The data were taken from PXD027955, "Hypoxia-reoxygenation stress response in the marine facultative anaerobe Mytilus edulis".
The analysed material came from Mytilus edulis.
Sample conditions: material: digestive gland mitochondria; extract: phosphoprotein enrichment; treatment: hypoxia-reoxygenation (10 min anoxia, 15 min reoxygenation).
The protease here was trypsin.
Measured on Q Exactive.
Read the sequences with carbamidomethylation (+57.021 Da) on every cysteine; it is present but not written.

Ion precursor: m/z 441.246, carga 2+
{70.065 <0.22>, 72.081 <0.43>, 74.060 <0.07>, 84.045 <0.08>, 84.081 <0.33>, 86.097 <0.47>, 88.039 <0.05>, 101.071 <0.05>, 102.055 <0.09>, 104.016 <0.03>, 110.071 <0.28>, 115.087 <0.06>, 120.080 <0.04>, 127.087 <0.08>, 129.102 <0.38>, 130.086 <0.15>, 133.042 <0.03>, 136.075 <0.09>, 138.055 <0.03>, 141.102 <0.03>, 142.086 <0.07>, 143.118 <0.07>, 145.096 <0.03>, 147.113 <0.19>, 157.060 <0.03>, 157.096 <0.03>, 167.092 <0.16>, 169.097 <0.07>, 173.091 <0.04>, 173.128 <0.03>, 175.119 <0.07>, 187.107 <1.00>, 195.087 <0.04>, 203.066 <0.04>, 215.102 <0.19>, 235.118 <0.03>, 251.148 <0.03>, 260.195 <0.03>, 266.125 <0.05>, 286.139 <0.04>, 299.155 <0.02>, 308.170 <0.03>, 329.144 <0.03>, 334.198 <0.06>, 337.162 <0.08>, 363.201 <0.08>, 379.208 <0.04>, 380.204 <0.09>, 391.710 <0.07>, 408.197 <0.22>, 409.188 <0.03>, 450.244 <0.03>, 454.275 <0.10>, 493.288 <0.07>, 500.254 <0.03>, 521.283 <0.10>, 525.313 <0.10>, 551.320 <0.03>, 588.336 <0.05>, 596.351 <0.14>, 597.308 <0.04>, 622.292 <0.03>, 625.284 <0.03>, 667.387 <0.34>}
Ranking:
1. VGHDVNLK (confidence 99%)
Chemical formula: C38H64N12O12 | Bonds covered: 6 of 7 | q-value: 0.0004 | From protein: CFAP44 (MEDL_50298, A0A8S3U6V3) | Position in protein: 189-196
Explained peaks: 86.097 [imm L/I]; 72.081 [imm V]; 129.102 [a2+]; 84.081 [imm K-NH3]; 110.071 [imm H]; 147.113 [y1+]; 130.086 [y1-NH3+]; 363.201 [y6++]; 391.710 [y7++]; 88.039 [imm D]; 588.336 [y5+]; 409.188 [b4+]; 260.195 [y2+]; 622.292 [b6+]; 157.096 [b2+]; 329.144 [int(DVN)]